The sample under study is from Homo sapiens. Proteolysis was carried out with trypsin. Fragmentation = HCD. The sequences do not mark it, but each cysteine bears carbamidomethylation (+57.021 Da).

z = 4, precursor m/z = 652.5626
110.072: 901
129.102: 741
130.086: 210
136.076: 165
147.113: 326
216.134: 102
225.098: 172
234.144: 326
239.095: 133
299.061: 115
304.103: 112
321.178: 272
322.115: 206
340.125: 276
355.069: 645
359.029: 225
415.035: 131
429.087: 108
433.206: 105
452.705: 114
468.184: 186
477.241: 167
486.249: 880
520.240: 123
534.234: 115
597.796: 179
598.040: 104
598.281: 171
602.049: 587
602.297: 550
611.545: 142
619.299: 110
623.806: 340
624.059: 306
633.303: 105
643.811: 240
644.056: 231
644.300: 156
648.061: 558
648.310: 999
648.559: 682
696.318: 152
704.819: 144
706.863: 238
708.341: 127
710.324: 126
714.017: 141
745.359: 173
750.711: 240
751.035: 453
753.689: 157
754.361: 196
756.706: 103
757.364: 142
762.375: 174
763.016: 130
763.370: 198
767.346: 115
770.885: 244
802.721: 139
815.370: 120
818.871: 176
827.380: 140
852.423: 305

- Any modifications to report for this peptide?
  Yes, the peptide is modified: deamidation on N1.

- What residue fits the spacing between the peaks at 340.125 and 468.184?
  It works out to 128.059, which fits glutamine (Q) (residue mass 128.059).

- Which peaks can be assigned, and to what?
  110.07 H immonium, 129.10 y1-18, 130.09 y1-17, 136.08 Y immonium, 147.11 y1, 216.13 y2-18, 225.10 internal SH, 234.14 y2, 321.18 y3, 322.12 b3-18, 340.13 b3, 452.71 b8(2+), 468.18 b4, 477.24 y8-18(2+), 486.25 y8(2+), 534.23 b9(2+), 602.05 y20(4+), 602.30 y20(4+) iso1, 623.81 y21(4+), 624.06 y21(4+) iso1, 633.30 y16(3+), 648.06 precursor-18(4+), 648.31 precursor-17(4+), 648.56 precursor-17(4+) iso1, 696.32 b12-17(2+), 704.82 b12(2+), 706.86 y12(2+), 710.32 b6, 714.02 y18(3+), 745.36 b13-18(2+), 754.36 b13(2+), 756.71 y19(3+), 762.38 y13-17(2+), 763.02 b19(3+), 767.35 b7, 770.89 y13(2+), 818.87 b14(2+), 852.42 y14(2+)

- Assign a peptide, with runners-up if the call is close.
  * N(+0.98)SHQNKGHYQNVVEVREEHSSK (good, 95%)